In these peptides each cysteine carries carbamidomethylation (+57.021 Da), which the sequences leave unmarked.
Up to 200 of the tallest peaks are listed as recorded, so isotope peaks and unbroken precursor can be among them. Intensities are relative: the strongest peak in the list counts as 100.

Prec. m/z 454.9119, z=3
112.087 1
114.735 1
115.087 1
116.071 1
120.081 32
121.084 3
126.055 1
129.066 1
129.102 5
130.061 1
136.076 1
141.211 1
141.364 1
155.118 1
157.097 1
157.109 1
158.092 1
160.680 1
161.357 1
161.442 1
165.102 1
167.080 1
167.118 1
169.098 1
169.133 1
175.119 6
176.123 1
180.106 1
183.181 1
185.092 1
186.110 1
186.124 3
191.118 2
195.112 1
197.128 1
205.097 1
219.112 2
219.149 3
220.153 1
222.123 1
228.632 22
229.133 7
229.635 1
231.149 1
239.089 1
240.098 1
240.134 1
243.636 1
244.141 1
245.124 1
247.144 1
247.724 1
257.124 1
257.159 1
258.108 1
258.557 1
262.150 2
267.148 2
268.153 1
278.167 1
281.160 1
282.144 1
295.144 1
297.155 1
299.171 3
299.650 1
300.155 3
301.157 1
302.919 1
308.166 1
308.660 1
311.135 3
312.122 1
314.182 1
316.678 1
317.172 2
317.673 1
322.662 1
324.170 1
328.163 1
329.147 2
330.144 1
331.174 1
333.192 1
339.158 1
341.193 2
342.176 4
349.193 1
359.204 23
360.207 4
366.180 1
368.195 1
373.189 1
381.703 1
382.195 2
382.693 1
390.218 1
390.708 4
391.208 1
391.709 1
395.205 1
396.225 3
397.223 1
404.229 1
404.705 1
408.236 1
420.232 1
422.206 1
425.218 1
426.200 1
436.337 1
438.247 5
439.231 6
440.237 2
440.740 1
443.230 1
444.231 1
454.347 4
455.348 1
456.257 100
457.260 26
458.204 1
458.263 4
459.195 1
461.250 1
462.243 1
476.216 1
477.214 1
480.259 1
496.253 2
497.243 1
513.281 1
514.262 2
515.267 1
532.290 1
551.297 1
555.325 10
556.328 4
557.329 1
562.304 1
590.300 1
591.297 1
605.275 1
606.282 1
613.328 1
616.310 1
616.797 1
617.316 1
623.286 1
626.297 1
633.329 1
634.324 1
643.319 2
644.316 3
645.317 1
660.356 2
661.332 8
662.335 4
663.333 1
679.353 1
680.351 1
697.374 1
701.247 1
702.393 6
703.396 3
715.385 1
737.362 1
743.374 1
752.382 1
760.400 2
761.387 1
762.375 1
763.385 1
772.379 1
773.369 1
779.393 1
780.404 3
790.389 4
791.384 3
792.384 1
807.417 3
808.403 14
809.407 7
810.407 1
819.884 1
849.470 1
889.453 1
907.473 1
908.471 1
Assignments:
ion	m/z
y1	175.119
y2	262.150
y3	359.204
y3++	180.106
y4++	228.632
y5	555.325
y5++	278.167
y6	702.393
y7	849.470
b2	186.124
b3	314.182
b4	443.230
b5	514.262
b6	661.332
b7	808.403
b7++	404.705
b8	907.473
b10++	551.297
y1-H2O	157.109
y1-NH3	158.092
y2-H2O	244.141
y2-NH3	245.124
y3-H2O	341.193
y3-NH3	342.176
y4-H2O	438.247
y4-NH3	439.231
b2-NH3	169.098
b3-NH3	297.155
b4-H2O	425.218
b4-NH3	426.200
b5-H2O	496.253
b6-H2O	643.319
b7-H2O	790.389
b8-H2O	889.453
a7	780.404
int. PS-CO	157.097
int. PS-H2O	167.080
int. PP-CO	167.118
int. VP-CO	169.133
int. PS	185.092
int. AF-CO	191.118
int. PP	195.112
int. VP	197.128
int. AF	219.112
int. FV-CO	219.149
int. FV	247.144
int. KQ	257.159
int. QQ(+0.98)	258.108
int. FF-CO	267.148
int. PPS	282.144
int. FF	295.144
int. QQ(+0.98)A	329.147
int. AFF	366.180
int. QQ(+0.98)AF	476.216
imm(R-NH3)	112.087
imm(F)	120.081
imm(F) 13C	121.084
y1 13C	176.123
int. FV-CO 13C	220.153
y4++ 13C	229.133
y4++ 13C2	229.635
int. FF-CO 13C	268.153
y3 13C	360.207
y4-NH3 13C	440.237
b5 13C	515.267
y5 13C	556.328
y5 13C2	557.329
b6 13C	662.335
b6 13C2	663.333
y6 13C	703.396
b7 13C	809.407
b7 13C2	810.407
b8 13C	908.471
Matches:
1. GKQQ(+0.98)AFFVPPSR, very likely, 95%
Modified residues: deamidation on Q4
Monoisotopic mass: 1361.7092 Da
Mass error: +3.4 ppm
Source protein: NAD-capped RNA hydrolase NUDT12 (NUDT12, Q9BQG2)
Protein positions: 434-445
Species: Homo sapiens
Neutral mass: 1361.714 Da
Order not fixed by the main ion series: G1-K2

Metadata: The material is from Homo sapiens. Protease for the digest: trypsin. The technique used to fragment the peptides was HCD.